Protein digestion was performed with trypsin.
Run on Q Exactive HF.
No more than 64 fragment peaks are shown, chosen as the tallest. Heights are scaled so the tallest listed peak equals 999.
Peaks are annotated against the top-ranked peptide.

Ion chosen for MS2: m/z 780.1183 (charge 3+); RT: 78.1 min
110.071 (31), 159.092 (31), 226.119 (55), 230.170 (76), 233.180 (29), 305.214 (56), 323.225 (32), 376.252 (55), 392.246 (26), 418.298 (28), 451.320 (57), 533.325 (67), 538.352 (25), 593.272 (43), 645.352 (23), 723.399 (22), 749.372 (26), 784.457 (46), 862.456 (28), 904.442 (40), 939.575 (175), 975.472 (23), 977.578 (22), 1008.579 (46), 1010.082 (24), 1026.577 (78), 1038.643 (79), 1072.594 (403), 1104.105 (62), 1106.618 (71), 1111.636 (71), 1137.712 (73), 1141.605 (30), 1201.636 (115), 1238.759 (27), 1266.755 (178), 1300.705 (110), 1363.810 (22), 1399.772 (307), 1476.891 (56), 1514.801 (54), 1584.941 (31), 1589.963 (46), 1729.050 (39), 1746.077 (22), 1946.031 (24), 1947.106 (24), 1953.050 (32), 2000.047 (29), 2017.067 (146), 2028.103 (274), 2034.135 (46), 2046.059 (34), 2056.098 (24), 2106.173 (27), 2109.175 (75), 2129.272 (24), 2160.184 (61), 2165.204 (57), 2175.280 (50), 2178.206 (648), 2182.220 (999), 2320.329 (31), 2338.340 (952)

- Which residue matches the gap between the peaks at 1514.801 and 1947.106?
  Gap of 432.305 observed, consistent with residue mass 432.302 for lysine (K) with a TMTpro tag.

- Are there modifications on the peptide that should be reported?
  Yes. Modification list: a TMTpro tag on the N-terminus and a TMTpro tag on K2.

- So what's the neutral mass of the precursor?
  Taking the proton mass 1.00728 off the m/z and then multiplying by 3 gives 2337.333 Da.

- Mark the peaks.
  159.092 = immonium W, 305.214 = intact tag, 392.246 = b1, 593.272 = y4, 749.372 = y5, 862.456 = y6, 939.575 = b3, 977.578 = b12-NH3 2+, 1038.643 = b4, 1072.594 = y8, 1137.712 = b5, 1201.636 = y9, 1238.759 = a6, 1266.755 = b6, 1300.705 = y10, 1363.810 = b7, 1399.772 = y11, 1476.891 = b8, 1514.801 = y12, 1589.963 = b9, 1729.050 = b10-NH3, 1746.077 = b10, 1947.106 = y13, 2338.340 = parent

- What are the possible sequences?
  * (tmtpro)-SK(tmtpro)DVVEPLLRPQWY (0.99)

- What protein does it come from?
  Valine--tRNA ligase (Vars1, Q04462), residues 666 to 679 (shared; other genes: 1).

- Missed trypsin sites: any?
  It contains 1, located after K2.

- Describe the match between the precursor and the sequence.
  The calculated m/z is 780.1187, so the error is -0.5 ppm.

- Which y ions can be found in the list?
  y4, y5, y6, y8, y9, y10, y11, y12 and y13.